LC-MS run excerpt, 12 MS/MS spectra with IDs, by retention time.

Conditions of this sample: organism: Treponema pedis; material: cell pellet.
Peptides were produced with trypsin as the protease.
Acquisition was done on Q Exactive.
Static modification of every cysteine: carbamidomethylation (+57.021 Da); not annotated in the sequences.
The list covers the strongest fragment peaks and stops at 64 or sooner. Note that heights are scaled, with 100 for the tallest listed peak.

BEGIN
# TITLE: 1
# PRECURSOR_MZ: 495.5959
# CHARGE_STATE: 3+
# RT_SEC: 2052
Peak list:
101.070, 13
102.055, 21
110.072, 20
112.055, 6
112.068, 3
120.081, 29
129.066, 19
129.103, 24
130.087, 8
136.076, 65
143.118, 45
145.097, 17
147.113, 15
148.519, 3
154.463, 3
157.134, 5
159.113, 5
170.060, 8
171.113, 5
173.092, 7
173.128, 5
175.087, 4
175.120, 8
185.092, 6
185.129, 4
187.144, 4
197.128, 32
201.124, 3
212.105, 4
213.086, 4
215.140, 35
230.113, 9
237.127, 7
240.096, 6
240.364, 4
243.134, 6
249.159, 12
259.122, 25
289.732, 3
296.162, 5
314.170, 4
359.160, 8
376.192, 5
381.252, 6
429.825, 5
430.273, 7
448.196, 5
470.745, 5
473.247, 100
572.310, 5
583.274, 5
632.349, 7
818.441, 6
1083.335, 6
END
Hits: {"EIAITQEQVPSNR": 0.99}
Formula: C62H105N19O23 | Explained intensity: 31% | Measured neutral mass: 1483.766 Da
Fragment annotation:
m/z 101.070: imm. Q
m/z 102.055: a1
m/z 175.120: y1
m/z 215.140: a2
m/z 237.127: y4^2
m/z 243.134: b2
m/z 296.162: b3-18
m/z 314.170: b3
m/z 376.192: y3
m/z 473.247: y4
m/z 572.310: y5

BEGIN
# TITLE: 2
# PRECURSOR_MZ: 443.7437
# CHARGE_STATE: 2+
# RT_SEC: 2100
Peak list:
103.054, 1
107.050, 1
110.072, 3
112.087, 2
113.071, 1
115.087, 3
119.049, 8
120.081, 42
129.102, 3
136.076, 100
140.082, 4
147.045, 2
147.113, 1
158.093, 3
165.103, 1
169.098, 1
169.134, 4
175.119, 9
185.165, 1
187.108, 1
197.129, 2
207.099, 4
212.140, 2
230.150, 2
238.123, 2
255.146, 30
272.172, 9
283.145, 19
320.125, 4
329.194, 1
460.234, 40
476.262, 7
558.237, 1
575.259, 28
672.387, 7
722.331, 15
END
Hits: {"VDPVFGPR": 0.99}
Formula: C41H63N11O11 | Explained intensity: 31% | Measured neutral mass: 885.473 Da
Fragment annotation:
m/z 112.087: imm. R-17
m/z 120.081: imm. F
m/z 158.093: y1-17
m/z 175.119: y1
m/z 187.108: a2
m/z 255.146: y2-17
m/z 272.172: y2
m/z 329.194: y3
m/z 476.262: y4
m/z 672.387: y6

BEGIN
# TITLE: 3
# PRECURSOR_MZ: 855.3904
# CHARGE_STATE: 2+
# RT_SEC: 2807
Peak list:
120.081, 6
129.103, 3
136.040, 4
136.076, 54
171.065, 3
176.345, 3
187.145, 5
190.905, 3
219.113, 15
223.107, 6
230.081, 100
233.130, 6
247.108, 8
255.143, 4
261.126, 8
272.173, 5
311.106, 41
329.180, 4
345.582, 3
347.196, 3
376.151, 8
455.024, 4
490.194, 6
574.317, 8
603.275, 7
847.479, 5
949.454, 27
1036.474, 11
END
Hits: {"YM[+15.9949]LSYSPYDNIEAK": 0.90}
Formula: C77H112N16O26S | Explained intensity: 54% | Measured neutral mass: 1708.766 Da
Fragment annotation:
m/z 129.103: y1-18
m/z 136.076: imm. Y
m/z 233.130: int. M[+15.9949]L-28
m/z 247.108: b2-64
m/z 261.126: int. M[+15.9949]L
m/z 311.106: b2
m/z 329.180: y3-18
m/z 347.196: y3
m/z 376.151: int. PYD
m/z 490.194: int. PYDN
m/z 574.317: y5
m/z 603.275: int. PYDNI
m/z 949.454: y8
m/z 1036.474: y9

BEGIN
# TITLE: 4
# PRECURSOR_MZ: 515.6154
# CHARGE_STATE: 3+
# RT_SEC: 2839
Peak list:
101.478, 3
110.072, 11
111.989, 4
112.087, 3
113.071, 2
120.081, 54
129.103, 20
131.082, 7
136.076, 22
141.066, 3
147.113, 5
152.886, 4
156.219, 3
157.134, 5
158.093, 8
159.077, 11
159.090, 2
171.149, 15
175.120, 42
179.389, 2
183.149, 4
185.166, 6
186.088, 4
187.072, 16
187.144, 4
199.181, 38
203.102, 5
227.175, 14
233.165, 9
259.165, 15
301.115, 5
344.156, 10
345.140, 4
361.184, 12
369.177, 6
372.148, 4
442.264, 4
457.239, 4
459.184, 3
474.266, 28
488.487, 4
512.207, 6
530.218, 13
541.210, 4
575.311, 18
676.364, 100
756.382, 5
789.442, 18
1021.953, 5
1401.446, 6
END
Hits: {"IISAGENAITTLADR": 0.99}
Formula: C65H113N19O24 | Explained intensity: 60% | Measured neutral mass: 1543.824 Da
Fragment annotation:
m/z 112.087: imm. R-17
m/z 131.082: int. SA-28
m/z 141.066: int. SA-18
m/z 158.093: y1-17
m/z 159.077: int. SA
m/z 175.120: y1
m/z 186.088: int. NA
m/z 187.072: int. GE
m/z 199.181: a2
m/z 203.102: int. TT
m/z 227.175: b2
m/z 301.115: int. GEN
m/z 344.156: y3-17
m/z 345.140: int. SAGE
m/z 361.184: y3
m/z 372.148: int. AGEN
m/z 442.264: b5
m/z 457.239: y4-17
m/z 474.266: y4
m/z 575.311: y5
m/z 676.364: y6
m/z 756.382: b8
m/z 789.442: y7

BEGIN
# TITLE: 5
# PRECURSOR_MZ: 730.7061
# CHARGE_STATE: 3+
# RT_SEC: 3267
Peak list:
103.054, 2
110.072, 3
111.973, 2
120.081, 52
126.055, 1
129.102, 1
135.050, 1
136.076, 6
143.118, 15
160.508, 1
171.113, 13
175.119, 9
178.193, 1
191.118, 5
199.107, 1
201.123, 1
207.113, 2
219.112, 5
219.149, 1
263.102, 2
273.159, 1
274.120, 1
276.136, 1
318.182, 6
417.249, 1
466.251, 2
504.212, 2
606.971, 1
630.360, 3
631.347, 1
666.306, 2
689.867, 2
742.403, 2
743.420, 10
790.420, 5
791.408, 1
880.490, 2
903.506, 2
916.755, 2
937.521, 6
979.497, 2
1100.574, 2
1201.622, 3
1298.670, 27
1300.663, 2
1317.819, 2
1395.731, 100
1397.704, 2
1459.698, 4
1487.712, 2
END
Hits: {"AVFAGSFDPPTYGHLNVIER": 0.99}
Formula: C101H148N26O29 | Explained intensity: 82% | Measured neutral mass: 2189.096 Da
Fragment annotation:
m/z 110.072: imm. H
m/z 120.081: imm. F
m/z 136.076: imm. Y
m/z 143.118: a2
m/z 171.113: b2
m/z 175.119: y1
m/z 191.118: int. FA-28
m/z 199.107: int. PT
m/z 219.112: int. FA
m/z 263.102: int. FD
m/z 276.136: int. FAG
m/z 318.182: b3
m/z 417.249: y3
m/z 630.360: y5
m/z 689.867: y12-17^2
m/z 880.490: y7
m/z 937.521: y8
m/z 1100.574: y9
m/z 1201.622: y10
m/z 1298.670: y11
m/z 1395.731: y12

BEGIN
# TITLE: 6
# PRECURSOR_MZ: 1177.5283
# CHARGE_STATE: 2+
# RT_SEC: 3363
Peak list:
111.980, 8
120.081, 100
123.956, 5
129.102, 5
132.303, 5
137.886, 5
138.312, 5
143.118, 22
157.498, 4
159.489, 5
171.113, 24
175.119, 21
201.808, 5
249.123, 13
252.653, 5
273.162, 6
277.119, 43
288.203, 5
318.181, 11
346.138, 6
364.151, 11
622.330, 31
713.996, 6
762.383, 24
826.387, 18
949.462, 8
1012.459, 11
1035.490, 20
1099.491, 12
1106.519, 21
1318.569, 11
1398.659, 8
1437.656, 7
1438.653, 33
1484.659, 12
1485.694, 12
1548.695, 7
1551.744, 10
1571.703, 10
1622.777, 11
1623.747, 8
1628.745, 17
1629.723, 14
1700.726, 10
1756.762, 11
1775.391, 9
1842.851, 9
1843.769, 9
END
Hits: {"AVFESGAGSSGSFASWGM[+15.9949]GYNIR": 0.90}
Formula: C103H148N28O34S | Explained intensity: 44% | Measured neutral mass: 2353.042 Da
Fragment annotation:
m/z 120.081: imm. F
m/z 143.118: a2
m/z 171.113: b2
m/z 175.119: y1
m/z 288.203: y2
m/z 318.181: b3
m/z 346.138: int. FES-18
m/z 364.151: int. FES
m/z 622.330: y5
m/z 826.387: y7
m/z 1012.459: y8
m/z 1099.491: y9
m/z 1548.695: y14
m/z 1628.745: y16-64

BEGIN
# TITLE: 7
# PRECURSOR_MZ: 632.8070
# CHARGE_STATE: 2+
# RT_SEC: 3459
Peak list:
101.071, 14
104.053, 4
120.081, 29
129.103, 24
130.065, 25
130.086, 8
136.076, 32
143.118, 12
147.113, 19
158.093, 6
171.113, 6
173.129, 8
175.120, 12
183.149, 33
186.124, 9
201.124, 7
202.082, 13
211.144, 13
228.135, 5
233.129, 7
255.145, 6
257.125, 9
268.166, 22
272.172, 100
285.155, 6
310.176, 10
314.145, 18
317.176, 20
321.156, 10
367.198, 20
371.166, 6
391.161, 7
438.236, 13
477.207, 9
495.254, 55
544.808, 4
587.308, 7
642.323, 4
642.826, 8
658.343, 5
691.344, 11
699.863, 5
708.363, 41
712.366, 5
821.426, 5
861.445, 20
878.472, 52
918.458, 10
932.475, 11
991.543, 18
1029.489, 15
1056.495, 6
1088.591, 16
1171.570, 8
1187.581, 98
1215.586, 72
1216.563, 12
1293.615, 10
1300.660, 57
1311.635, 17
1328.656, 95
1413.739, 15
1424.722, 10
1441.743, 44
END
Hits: {"SGGMAGLFYSFK": 0.90}
Formula: C59H85N13O16S | Explained intensity: 14% | Measured neutral mass: 1263.599 Da
Fragment annotation:
m/z 104.053: imm. M
m/z 120.081: imm. F
m/z 129.103: y1-18
m/z 130.086: y1-17
m/z 136.076: imm. Y
m/z 147.113: y1
m/z 202.082: b3
m/z 691.344: y5
m/z 861.445: y7
m/z 932.475: y8

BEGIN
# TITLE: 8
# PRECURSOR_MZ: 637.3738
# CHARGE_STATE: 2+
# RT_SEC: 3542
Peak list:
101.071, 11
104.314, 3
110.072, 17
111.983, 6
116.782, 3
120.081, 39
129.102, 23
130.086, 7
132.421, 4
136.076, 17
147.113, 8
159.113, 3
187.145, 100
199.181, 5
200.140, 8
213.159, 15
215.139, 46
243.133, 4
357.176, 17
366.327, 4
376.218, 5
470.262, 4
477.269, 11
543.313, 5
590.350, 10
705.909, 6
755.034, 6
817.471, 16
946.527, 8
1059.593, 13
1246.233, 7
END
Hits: {"TILENILTSAAK": 0.99}
Formula: C56H100N14O19 | Explained intensity: 65% | Measured neutral mass: 1272.733 Da
Fragment annotation:
m/z 129.102: y1-18
m/z 130.086: y1-17
m/z 147.113: y1
m/z 187.145: a2
m/z 200.140: y2-18
m/z 215.139: b2
m/z 243.133: int. LE
m/z 357.176: int. LEN
m/z 376.218: y4
m/z 470.262: int. ILEN
m/z 477.269: y5
m/z 590.350: y6
m/z 817.471: y8
m/z 946.527: y9
m/z 1059.593: y10

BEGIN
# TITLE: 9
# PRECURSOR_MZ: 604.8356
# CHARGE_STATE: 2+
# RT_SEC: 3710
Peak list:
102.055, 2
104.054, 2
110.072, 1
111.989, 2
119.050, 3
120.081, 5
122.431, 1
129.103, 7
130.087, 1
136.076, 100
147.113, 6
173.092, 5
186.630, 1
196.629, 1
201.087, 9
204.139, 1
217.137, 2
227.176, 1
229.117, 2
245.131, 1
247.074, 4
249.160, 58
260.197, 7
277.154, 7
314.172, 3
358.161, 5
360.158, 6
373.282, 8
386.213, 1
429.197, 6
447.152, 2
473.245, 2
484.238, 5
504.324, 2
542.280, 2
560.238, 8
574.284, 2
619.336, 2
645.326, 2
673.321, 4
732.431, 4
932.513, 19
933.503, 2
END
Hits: {"YIAELDMLLK": 0.99}
Formula: C56H93N11O16S | Explained intensity: 86% | Measured neutral mass: 1207.657 Da
Fragment annotation:
m/z 102.055: imm. E
m/z 104.054: imm. M
m/z 129.103: y1-18
m/z 130.087: y1-17
m/z 136.076: imm. Y
m/z 147.113: y1
m/z 173.092: int. AE-28
m/z 201.087: int. AE
m/z 217.137: int. ML-28
m/z 227.176: int. LL
m/z 229.117: int. LD
m/z 245.131: int. ML
m/z 247.074: int. DM
m/z 249.160: a2
m/z 260.197: y2
m/z 277.154: b2
m/z 314.172: int. IAE
m/z 358.161: int. ELD
m/z 360.158: int. LDM
m/z 373.282: y3
m/z 429.197: int. AELD
m/z 473.245: int. LDML
m/z 504.324: y4
m/z 732.431: y6
m/z 932.513: y8

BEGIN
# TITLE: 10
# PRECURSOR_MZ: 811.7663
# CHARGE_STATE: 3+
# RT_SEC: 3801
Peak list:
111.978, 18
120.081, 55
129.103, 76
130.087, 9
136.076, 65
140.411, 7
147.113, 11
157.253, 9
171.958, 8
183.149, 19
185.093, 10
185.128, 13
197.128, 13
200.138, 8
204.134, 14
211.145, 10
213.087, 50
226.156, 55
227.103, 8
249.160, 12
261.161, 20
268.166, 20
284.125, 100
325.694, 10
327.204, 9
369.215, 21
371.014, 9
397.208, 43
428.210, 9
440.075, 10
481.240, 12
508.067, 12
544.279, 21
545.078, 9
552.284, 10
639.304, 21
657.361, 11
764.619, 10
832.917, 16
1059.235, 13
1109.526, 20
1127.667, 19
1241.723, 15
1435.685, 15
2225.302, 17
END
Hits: {"IPDAIFILDTPKPEMISAGGYGK": 0.90}
Formula: C112H177N25O33S | Explained intensity: 55% | Measured neutral mass: 2432.277 Da
Fragment annotation:
m/z 120.081: imm. F
m/z 129.103: y1-18
m/z 130.087: y1-17
m/z 136.076: imm. Y
m/z 147.113: y1
m/z 183.149: a2
m/z 204.134: y2
m/z 211.145: b2
m/z 284.125: int. PDA
m/z 327.204: int. TPK
m/z 369.215: a4
m/z 397.208: b4
m/z 481.240: y5
m/z 544.279: int. PDAIF
m/z 639.304: y7
m/z 657.361: b6
m/z 1109.526: y11

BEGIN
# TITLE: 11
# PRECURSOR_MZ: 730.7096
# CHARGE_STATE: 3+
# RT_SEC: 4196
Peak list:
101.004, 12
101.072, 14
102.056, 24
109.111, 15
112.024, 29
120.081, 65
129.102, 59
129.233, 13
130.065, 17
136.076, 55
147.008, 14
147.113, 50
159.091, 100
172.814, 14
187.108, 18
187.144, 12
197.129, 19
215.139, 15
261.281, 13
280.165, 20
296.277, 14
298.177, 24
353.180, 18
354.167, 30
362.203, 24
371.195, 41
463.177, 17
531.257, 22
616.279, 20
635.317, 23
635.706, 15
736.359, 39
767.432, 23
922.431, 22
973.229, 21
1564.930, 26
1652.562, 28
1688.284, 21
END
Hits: {"QELVPSLLTASEWTSWNTK": 0.90}
Formula: C99H152N24O32 | Explained intensity: 58% | Measured neutral mass: 2189.107 Da
Fragment annotation:
m/z 101.072: a1
m/z 102.056: imm. E
m/z 129.102: y1-18
m/z 147.113: y1
m/z 159.091: imm. W
m/z 187.144: int. LT-28
m/z 197.129: int. VP
m/z 215.139: int. LT
m/z 280.165: int. PSL-18
m/z 298.177: int. PSL
m/z 353.180: b3-18
m/z 354.167: b3-17
m/z 362.203: y3
m/z 371.195: b3
m/z 531.257: y4-17
m/z 635.317: y5
m/z 736.359: y6
m/z 767.432: b7
m/z 922.431: y7

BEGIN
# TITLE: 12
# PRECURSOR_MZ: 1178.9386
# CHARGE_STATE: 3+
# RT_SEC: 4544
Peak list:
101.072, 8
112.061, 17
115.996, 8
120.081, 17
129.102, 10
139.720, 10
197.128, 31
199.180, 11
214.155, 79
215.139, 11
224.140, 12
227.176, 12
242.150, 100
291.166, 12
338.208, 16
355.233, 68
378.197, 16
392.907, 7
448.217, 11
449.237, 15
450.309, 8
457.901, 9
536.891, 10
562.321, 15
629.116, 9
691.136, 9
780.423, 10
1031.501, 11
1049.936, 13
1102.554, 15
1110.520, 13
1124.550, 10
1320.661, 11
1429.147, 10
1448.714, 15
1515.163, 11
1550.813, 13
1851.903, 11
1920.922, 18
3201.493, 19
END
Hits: {"QLILTGEGNTDSAITVAGLMTGAAFAHNFALASSGK": 0.90}
Formula: C154H248N42O51S | Explained intensity: 71% | Measured neutral mass: 3533.794 Da
Fragment annotation:
m/z 101.072: a1
m/z 120.081: imm. F
m/z 129.102: y1-18
m/z 197.128: int. LT-18
m/z 199.180: int. LI-28
m/z 214.155: a2
m/z 215.139: int. LT
m/z 224.140: b2-18
m/z 227.176: int. LI
m/z 242.150: b2
m/z 291.166: y3
m/z 338.208: b3-17
m/z 355.233: b3
m/z 378.197: y4
m/z 449.237: y5
m/z 450.309: b4-18
m/z 562.321: y6
m/z 780.423: y8
m/z 1102.554: y11
m/z 1124.550: b11-18
m/z 1320.661: y13
m/z 1448.714: y15